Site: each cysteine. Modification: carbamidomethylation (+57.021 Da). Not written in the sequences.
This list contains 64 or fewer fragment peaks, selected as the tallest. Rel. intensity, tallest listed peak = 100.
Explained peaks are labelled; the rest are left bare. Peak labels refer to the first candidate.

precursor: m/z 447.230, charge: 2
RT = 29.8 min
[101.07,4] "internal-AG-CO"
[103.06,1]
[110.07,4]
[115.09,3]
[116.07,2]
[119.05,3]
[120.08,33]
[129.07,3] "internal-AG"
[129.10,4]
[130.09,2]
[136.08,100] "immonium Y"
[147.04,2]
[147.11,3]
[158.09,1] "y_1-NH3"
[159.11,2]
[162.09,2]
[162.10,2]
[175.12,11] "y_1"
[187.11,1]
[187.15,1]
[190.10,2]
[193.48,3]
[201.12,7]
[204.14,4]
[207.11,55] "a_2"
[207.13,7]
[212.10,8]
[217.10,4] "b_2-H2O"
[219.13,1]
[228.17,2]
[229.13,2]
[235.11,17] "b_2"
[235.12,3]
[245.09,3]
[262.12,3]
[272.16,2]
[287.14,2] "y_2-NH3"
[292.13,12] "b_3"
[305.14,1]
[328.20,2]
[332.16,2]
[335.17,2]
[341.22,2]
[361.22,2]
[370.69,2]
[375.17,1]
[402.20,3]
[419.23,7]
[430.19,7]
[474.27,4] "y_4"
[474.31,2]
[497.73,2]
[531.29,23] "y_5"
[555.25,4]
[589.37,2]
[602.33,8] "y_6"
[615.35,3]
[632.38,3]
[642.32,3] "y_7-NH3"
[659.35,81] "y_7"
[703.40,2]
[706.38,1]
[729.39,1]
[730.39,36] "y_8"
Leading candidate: YAGAGGLER
How sure: 99%
Modified residues: none
Elemental formula: C38H60N12O13
Calculated monoisotopic mass: 892.4403 Da
Explained intensity: 69%
Source protein: Uncharacterized protein C6orf132 (C6orf132, Q5T0Z8)
Observed mass: 892.445 Da

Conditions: Sample origin: Homo sapiens. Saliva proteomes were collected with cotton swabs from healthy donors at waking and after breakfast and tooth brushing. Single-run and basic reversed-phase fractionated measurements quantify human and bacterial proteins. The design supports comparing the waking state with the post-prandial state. Sample details: material: saliva; clinical group: healthy; fraction: 7. The protein sample was treated with trypsin for digestion. Ions fragmented via HCD.